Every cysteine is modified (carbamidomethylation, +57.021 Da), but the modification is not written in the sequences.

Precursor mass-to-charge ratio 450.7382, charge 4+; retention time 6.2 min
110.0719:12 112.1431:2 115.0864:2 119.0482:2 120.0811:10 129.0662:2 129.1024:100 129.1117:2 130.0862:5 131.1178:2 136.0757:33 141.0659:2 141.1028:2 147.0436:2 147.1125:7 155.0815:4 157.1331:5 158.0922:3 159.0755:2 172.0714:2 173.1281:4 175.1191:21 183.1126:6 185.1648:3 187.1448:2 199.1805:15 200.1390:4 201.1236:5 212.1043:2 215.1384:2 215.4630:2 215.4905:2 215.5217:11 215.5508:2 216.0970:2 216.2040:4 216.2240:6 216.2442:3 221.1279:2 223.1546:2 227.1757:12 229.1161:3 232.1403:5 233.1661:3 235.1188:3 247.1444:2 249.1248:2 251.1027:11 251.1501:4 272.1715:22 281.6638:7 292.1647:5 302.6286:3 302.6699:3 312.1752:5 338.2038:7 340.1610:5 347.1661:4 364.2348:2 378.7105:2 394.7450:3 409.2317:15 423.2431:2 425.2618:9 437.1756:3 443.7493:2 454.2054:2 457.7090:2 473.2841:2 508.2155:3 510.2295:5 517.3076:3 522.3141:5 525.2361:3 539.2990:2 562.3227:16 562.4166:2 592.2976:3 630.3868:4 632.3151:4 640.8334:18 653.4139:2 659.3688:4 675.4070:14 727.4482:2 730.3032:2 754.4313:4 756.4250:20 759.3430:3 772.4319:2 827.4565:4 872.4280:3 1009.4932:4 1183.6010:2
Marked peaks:
imm. H: 110.0719
imm. R: 129.1117
imm. Y: 136.0757
y1-NH3: 158.0922
y1: 175.1191
a2: 201.1236
internal PGG: 212.1043
b2: 229.1161
y2: 272.1715
internal PGGQ: 340.1610
y6++: 378.7105
y3: 409.2317
internal PGGQN: 454.2054
y4: 522.3141
internal PGGQNA: 525.2361
y11++: 592.2976
y12-NH3++: 632.3151
y12++: 640.8334
y5: 659.3688
y6: 756.4250
y7: 827.4565
y11: 1183.6010
Peptide: IDYKPGGQNAPHIHPR (secure)
Molecular formula: C80H122N26O22; Theoretical neutral mass: 1798.9227 Da; Precursor mass error: +0.6 ppm; Cleavages seen: 10 of 15; From protein: Germin-like protein (LOC100842710, I1J1V9); Location: 99-114; Taxon: Brachypodium distachyon; Residues whose order the peaks leave open: I1-D2, Y3-K4, G6-N9

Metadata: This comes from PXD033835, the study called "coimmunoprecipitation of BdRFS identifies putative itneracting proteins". Taxonomy: Brachypodium distachyon. Experimental condition: material: leaf; health: healthy; extract: co-immunoprecipitation eluate, in-gel trypsin digest. The proteins had been digested by trypsin. Instrument and fragmentation method: Q Exactive HF, HCD.